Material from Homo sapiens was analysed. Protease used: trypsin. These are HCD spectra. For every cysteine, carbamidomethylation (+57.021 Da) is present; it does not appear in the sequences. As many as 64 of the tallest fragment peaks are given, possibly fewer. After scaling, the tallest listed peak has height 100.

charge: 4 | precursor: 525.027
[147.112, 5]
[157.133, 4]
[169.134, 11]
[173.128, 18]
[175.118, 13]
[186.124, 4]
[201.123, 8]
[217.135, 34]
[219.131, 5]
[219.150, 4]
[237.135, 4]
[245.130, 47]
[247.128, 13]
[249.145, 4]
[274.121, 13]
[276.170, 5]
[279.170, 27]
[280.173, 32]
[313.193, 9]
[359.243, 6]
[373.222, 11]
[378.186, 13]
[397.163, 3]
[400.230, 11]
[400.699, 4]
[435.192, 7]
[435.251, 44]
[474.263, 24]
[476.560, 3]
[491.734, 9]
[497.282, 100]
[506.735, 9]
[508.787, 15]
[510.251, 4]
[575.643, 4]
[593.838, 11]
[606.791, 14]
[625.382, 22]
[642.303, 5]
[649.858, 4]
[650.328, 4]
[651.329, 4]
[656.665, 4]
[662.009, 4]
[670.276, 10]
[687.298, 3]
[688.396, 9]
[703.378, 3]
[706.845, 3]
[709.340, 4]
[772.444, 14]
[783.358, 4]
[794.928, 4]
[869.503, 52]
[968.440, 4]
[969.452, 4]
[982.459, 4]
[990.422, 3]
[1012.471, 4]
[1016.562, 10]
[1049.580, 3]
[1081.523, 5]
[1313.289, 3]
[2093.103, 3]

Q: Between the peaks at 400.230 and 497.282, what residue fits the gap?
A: The residue matching the gap of 97.052 is proline (P), residue mass 97.053.

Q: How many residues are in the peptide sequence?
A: Residues: 17.

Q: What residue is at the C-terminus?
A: Arginine, symbol R.

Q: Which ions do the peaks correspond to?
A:
497.282	y4+
869.503	y7+
245.130	internal FP
435.251	y7++
217.135	internal FP-CO
625.382	y5+
508.787	y8++
772.444	y6+
175.118	y1+
274.121	b2+
400.230	y3+
593.838	y10++
373.222	internal PFK
1016.562	y8+
670.276	b5+
313.193	y5++
491.734	b8++
1081.523	b9+
276.170	internal FK
237.135	internal VH
510.251	b4+
249.145	y4++
662.009	y16+++
982.459	b8+
783.358	b6+
575.643	y14+++
397.163	internal CVH

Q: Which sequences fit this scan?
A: LCVHCLQAVFPFKPPQR
Confidence: high

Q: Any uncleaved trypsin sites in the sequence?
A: No missed cleavages.

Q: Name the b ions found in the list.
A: b2, b4, b5, b6, b8 and b9.

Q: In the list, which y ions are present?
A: y1, y3, y4, y5, y6, y7, y8, y10, y14 and y16.